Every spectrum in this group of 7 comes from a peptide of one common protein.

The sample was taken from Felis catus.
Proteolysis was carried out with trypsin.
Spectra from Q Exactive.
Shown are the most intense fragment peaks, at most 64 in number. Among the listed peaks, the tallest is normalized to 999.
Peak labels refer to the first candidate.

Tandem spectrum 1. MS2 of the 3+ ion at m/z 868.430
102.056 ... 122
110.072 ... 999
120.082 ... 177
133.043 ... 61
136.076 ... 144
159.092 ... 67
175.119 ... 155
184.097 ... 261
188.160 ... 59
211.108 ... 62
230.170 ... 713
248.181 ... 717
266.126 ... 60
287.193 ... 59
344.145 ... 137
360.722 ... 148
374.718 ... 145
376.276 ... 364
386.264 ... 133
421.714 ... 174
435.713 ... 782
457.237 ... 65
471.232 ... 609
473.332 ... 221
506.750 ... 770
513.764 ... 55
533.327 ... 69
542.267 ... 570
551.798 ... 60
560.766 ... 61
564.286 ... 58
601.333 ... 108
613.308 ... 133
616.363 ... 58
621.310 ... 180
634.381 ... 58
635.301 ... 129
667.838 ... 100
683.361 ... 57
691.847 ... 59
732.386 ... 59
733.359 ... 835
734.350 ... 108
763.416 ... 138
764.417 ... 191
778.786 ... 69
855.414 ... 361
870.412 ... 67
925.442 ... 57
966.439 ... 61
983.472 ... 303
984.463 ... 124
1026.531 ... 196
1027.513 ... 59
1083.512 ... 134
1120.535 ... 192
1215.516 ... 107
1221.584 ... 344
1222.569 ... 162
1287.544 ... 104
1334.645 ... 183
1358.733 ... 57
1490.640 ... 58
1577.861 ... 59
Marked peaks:
y1: 175.12
y5: 564.29
y8: 855.41
y9: 983.47
y10: 1120.54
y10^2+: 560.77
y11: 1221.58
y12: 1334.65
y12^2+: 667.84
b5: 733.36
b6: 870.41
b6^2+: 435.71
b7^2+: 471.23
b8^2+: 506.75
b9: 1083.51
b9^2+: 542.27
b10^2+: 635.30
b11^2+: 691.85
y9-NH3: 966.44
y18-H2O^2+: 984.46
internal HQ: 266.13
imm(E): 102.06
imm(H): 110.07
imm(F): 120.08
imm(W): 159.09
whole tag: 230.17
Top candidate: [+229.1629]-SETADHAAAWLTHQGSFQGGFR
Conf.: near certain, 99%

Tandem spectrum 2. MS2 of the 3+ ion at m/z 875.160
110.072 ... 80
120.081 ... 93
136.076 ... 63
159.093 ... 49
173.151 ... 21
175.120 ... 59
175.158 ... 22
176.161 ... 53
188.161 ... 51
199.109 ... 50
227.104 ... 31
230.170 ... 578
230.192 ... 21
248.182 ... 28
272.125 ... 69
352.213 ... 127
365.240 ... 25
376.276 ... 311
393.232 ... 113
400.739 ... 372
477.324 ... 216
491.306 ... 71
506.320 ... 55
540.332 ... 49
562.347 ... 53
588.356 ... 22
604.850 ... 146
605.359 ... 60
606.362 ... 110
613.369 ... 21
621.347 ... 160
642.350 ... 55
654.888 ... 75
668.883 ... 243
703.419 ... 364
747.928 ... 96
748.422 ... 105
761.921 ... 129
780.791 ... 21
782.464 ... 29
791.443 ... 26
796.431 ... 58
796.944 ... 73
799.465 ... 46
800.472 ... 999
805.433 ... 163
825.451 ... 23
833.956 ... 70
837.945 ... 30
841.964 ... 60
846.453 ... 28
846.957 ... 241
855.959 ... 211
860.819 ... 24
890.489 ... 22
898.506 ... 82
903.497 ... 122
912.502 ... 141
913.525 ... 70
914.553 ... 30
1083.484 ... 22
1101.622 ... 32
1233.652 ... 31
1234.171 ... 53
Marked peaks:
y1: 376.28
y2: 477.32
y3: 606.36
y4: 703.42
y4^2+: 352.21
y5: 800.47
y5^2+: 400.74
b1: 393.23
b2: 506.32
b3: 621.35
b5^2+: 540.33
b6^2+: 604.85
b7^2+: 668.88
b8^2+: 761.92
b9^2+: 805.43
b10^2+: 855.96
b11^2+: 912.50
y3-H2O: 588.36
y5-H2O: 782.46
b9-H2O^2+: 796.43
b10-H2O^2+: 846.96
b11-H2O^2+: 903.50
a1: 365.24
internal PE-CO: 199.11
internal PE: 227.10
imm(Y): 136.08
imm(W): 159.09
whole tag: 230.17
Top candidate: [+229.1629]-YLDK[+229.1629]TEQWSTLPPETK[+229.1629]
Conf.: near certain, 99%

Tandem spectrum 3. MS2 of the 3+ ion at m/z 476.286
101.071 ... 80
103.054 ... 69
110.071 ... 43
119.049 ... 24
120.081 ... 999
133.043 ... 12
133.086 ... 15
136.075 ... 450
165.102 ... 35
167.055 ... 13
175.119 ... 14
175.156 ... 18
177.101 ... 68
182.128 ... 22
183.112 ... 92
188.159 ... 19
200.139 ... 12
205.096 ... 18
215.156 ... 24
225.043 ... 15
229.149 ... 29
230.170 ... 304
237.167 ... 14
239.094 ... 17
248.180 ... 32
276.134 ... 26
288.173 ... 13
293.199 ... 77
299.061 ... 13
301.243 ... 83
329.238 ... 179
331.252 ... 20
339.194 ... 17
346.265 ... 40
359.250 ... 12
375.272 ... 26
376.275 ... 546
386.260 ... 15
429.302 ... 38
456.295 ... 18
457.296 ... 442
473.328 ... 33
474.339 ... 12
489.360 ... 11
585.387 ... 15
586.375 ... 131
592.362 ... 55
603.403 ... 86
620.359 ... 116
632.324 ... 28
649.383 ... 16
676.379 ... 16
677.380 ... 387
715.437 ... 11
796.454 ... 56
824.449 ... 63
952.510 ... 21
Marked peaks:
y1: 376.28
y3: 603.40
b1: 329.24
b2: 457.30
b3: 620.36
b4: 677.38
b5: 824.45
b6: 952.51
y1-NH3: 359.25
y3-H2O: 585.39
y3-NH3: 586.38
a1: 301.24
a2: 429.30
a3: 592.36
a4: 649.38
a5: 796.45
internal GF-CO: 177.10
internal GF: 205.10
internal FQ: 276.13
imm(Q): 101.07
imm(F): 120.08
imm(Y): 136.08
whole tag: 230.17
Top candidate: [+229.1629]-VQYGFQVK[+229.1629]
Conf.: near certain, 99%

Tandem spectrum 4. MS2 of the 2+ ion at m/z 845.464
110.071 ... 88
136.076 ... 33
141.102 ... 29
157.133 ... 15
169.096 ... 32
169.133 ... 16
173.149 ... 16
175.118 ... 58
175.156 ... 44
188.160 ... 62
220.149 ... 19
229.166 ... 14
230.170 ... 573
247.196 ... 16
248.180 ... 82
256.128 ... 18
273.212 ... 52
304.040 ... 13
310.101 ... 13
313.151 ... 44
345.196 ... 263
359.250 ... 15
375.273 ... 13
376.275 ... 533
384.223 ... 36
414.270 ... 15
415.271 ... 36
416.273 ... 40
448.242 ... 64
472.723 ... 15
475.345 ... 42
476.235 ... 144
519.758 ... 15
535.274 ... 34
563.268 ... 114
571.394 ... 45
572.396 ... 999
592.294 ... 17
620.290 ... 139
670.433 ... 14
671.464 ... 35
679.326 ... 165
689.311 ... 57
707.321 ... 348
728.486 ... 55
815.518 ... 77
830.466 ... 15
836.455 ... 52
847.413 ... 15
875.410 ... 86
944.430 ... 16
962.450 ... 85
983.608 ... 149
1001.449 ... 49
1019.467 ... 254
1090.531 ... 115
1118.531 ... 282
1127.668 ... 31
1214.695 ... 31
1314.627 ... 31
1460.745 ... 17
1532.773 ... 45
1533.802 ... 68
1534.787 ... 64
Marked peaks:
y1: 376.28
y2: 475.35
y3: 572.40
y4: 671.46
y5: 728.49
y6: 815.52
y8: 983.61
y10: 1127.67
y11: 1214.70
b1: 345.20
b2: 476.24
b3: 563.27
b4: 620.29
b5: 707.32
b7: 875.41
b8: 962.45
b9: 1019.47
b10: 1118.53
y1-NH3: 359.25
b5-H2O: 689.31
b8-H2O: 944.43
b9-H2O: 1001.45
a2: 448.24
a3: 535.27
a4: 592.29
a5: 679.33
a7: 847.41
a10: 1090.53
prec-H2O^2+: 836.46
internal PA-CO: 141.10
internal PA: 169.10
internal SPA: 256.13
internal GSPA: 313.15
whole tag: 230.17
Top candidate: [+229.1629]-DMSGSPASGVPVK[+229.1629]
Conf.: near certain, 99%

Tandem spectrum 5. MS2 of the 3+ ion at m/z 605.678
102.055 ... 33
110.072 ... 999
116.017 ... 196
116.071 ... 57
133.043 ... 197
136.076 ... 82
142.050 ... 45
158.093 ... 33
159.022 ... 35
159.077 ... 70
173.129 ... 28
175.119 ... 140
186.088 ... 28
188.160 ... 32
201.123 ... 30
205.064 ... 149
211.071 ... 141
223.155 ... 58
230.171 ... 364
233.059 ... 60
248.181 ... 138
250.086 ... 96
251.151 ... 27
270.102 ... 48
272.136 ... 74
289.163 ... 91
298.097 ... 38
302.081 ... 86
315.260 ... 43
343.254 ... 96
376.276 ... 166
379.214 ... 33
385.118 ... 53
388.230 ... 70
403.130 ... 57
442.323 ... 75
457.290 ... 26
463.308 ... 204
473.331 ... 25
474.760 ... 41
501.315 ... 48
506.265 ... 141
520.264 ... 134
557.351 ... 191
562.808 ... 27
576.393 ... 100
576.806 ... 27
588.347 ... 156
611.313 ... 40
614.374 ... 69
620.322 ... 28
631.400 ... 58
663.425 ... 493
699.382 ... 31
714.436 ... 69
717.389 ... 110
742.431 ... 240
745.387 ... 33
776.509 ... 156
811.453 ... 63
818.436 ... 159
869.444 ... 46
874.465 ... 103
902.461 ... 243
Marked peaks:
y1: 376.28
y2: 463.31
y3: 576.39
y4: 663.43
y5: 776.51
y6^2+: 457.29
b1: 343.25
b2: 442.32
b3: 557.35
b4: 614.37
b5: 742.43
b6: 902.46
b7^2+: 520.26
b8^2+: 576.81
b9^2+: 620.32
y2-H2O^2+: 223.16
b9-H2O^2+: 611.31
a1: 315.26
a5: 714.44
a6: 874.47
internal GQ-CO: 158.09
internal IS-CO: 173.13
internal GQ: 186.09
internal IS: 201.12
internal HI: 251.15
internal C[+57.0215]H-CO: 270.10
internal C[+57.0215]H: 298.10
imm(H): 110.07
imm(C(cam)): 133.04
whole tag: 230.17
Top candidate: [+229.1629]-LVDGQC[+57.0215]HISLSK[+229.1629]
Conf.: near certain, 99%

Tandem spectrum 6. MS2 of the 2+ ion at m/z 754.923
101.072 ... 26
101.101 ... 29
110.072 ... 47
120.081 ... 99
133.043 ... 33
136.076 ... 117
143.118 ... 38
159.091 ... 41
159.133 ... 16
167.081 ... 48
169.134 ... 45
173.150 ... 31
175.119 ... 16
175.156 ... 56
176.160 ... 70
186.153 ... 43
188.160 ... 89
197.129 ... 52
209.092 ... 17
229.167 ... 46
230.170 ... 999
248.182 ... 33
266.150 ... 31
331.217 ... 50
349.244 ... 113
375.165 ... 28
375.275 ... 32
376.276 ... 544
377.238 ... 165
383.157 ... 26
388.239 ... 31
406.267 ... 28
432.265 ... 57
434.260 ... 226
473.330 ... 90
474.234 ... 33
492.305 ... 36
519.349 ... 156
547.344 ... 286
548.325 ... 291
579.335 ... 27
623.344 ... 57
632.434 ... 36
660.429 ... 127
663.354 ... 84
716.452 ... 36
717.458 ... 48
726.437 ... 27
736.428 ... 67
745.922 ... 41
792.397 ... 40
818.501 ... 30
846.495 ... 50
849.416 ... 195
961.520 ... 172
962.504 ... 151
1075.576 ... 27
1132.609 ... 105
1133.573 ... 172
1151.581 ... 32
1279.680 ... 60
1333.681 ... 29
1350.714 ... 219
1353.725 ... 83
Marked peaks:
y1: 376.28
y3: 548.33
y4: 663.35
y5: 792.40
y6: 849.42
y7: 962.50
y8: 1075.58
y9: 1132.61
b1: 377.24
b2: 434.26
b3: 547.34
b4: 660.43
b5: 717.46
b6: 846.50
b7: 961.52
b9: 1133.57
a1: 349.24
a2: 406.27
a3: 519.35
a4: 632.43
a6: 818.50
prec-H2O^2+: 745.92
imm(F): 120.08
whole tag: 230.17
Top candidate: [+229.1629]-FGLLGEDGDK[+229.1629]
Conf.: near certain, 99%

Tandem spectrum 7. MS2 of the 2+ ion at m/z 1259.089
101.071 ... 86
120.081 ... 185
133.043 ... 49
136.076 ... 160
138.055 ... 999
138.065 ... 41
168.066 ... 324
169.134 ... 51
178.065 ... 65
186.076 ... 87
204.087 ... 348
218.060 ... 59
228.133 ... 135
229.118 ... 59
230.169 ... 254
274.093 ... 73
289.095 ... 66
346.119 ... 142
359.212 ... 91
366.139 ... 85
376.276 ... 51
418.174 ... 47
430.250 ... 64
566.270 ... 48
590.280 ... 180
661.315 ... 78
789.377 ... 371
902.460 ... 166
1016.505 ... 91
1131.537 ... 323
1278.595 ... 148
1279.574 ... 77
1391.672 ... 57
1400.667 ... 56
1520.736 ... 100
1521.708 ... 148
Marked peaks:
b1: 359.21
b2: 430.25
b3: 590.28
b4: 661.32
b5: 789.38
b6: 902.46
b7: 1016.51
b8: 1131.54
b9: 1278.60
b10: 1391.67
b11: 1520.74
y2-H2O: 228.13
y2-NH3: 229.12
internal QGC[+57.0215]: 346.12
imm(Q): 101.07
imm(F): 120.08
imm(C(cam)): 133.04
imm(Y): 136.08
whole tag: 230.17
Top candidate: [+229.1629]-EAC[+57.0215]AQLNDFLEVYGSQGC[+57.0215]QV
Conf.: near certain, 99%

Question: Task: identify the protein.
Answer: C4a anaphylatoxin (A0ABI7YU38).